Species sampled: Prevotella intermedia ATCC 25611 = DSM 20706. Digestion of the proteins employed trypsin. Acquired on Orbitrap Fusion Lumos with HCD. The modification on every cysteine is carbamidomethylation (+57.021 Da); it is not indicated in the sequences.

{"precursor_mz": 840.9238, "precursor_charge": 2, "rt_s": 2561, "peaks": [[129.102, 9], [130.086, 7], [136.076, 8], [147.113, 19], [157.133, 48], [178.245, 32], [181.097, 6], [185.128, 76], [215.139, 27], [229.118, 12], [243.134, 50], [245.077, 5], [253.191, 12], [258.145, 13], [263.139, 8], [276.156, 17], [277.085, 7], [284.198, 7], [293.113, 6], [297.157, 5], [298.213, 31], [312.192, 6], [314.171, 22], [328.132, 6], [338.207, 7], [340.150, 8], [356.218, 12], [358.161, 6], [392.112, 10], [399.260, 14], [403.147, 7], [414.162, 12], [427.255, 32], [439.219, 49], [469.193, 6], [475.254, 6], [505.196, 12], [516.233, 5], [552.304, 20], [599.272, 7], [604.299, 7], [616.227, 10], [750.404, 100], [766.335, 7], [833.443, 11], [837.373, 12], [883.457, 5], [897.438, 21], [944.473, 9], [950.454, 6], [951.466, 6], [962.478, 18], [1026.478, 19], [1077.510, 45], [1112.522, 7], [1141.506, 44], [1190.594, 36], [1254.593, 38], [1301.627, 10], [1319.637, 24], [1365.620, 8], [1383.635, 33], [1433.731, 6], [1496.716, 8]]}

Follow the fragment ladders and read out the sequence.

The precursor, m/z 840.9238 with charge state 2+, has neutral mass 1679.833 Da.

y series, read from the C-terminus, starting from water plus a proton (19.018):
y1 147.113: +128.095 = K
y2 276.156: +129.043 = E
y3 439.219: +163.063 = Y
y4 552.304: +113.085 = L/I
y6 750.404: +198.100 = perhaps P + T (order unknown)
y7 897.438: +147.034 = M(+15.99)
y8 1026.478: +129.040 = E
y9 1141.506: +115.028 = D
y10 1254.593: +113.087 = L/I
y11 1383.635: +129.042 = E
y12 1496.716: +113.081 = L/I
Gap from the last y ion to MH+: 184.12 = perhaps A + L/I (order unknown)

Starting from a proton (1.007), the b series reads from the N-terminus:
b2 185.128: +184.121 = perhaps A + L/I (order unknown)
b3 298.213: +113.085 = L/I
b4 427.255: +129.042 = E

That gives [184.121]LELDEM[Oxidation][198.100]LYEK; these steps do not settle the rest. Mass does not tell L from I, so L stands for either.

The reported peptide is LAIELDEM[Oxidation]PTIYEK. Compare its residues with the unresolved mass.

LA accounts for the 184.121 gap (calc. 184.121).
PT accounts for the 198.100 gap (calc. 198.100).
Peptide mass: 1679.833 Da (calculated).

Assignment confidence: near certain, 99%
Assignments: 147.113 (y1), 276.156 (y2), 439.219 (y3), 552.304 (y4), 750.404 (y6), 897.438 (y7), 1026.478 (y8), 1141.506 (y9), 1254.593 (y10), 1383.635 (y11), 1496.716 (y12), 185.128 (b2), 298.213 (b3), 427.255 (b4), 129.102 (y1-H2O), 130.086 (y1-NH3), 258.145 (y2-H2O), 833.443 (y7-CH4SO), 962.478 (y8-CH4SO), 1077.510 (y9-CH4SO), 1190.594 (y10-CH4SO), 1319.637 (y11-CH4SO), 1365.620 (y11-H2O), 157.133 (a2), 399.260 (a4), 215.139 (int(TI)), 229.118 (int(LD)), 243.134 (int(IE)), 245.077 (int(DE)), 277.085 (int(EM[Oxidation])), 293.113 (int(YE)), 312.192 (int(PTI)), 314.171 (int(AIE)), 338.207 (int(IEL-H2O)), 340.150 (int(ELD-H2O)), 356.218 (int(IEL)), 358.161 (int(ELD)), 392.112 (int(DEM[Oxidation])), 475.254 (int(PTIY)), 505.196 (int(LDEM[Oxidation])), 604.299 (int(PTIYE)), 136.076 (imm. Y)